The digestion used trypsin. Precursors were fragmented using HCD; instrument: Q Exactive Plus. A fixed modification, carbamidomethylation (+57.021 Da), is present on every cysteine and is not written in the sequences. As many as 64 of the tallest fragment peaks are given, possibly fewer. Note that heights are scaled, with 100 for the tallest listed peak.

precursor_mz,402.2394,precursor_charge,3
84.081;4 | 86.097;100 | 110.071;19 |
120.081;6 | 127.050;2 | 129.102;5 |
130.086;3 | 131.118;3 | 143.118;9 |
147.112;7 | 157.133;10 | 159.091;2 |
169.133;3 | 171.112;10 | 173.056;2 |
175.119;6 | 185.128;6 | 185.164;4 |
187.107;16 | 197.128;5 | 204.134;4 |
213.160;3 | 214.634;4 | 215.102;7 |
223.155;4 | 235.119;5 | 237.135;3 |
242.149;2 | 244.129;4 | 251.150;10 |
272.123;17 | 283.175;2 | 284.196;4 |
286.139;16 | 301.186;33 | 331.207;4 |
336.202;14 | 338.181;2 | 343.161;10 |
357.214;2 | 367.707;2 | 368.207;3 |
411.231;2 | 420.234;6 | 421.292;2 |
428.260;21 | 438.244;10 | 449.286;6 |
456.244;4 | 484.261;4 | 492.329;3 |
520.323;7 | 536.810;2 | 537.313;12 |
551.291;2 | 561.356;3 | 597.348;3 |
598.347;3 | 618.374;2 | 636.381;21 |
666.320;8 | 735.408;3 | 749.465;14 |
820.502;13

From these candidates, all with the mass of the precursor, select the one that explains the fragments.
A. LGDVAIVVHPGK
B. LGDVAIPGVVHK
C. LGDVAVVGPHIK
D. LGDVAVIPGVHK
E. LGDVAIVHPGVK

LGDVAIVVHPGK (A). Tally of matched b and y ions: 11 for A, 7 for B, 6 for C, 7 for D and 8 for E.

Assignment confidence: very high
Annotated peaks: 84.081 -> imm(K-17), 86.097 -> imm(L/I), 110.071 -> imm(H), 129.102 -> y1-18, 130.086 -> y1-17, 143.118 -> a2, 147.112 -> y1, 157.133 -> internal-AI-28, 171.112 -> b2, 173.056 -> internal-GD, 185.128 -> internal-AI, 185.164 -> internal-IV-28, 187.107 -> y2-17, 204.134 -> y2, 213.160 -> internal-IV, 215.102 -> internal-DV, 235.119 -> internal-HP, 237.135 -> internal-VH, 272.123 -> internal-GDV, 283.175 -> y3-18, 284.196 -> internal-VAI, 286.139 -> b3, 301.186 -> y3, 336.202 -> internal-VVH, 343.161 -> internal-GDVA, 420.234 -> y4-18, 438.244 -> y4, 449.286 -> internal-IVVH, 456.244 -> b5, 537.313 -> y5, 636.381 -> y6, 749.465 -> y7, 820.502 -> y8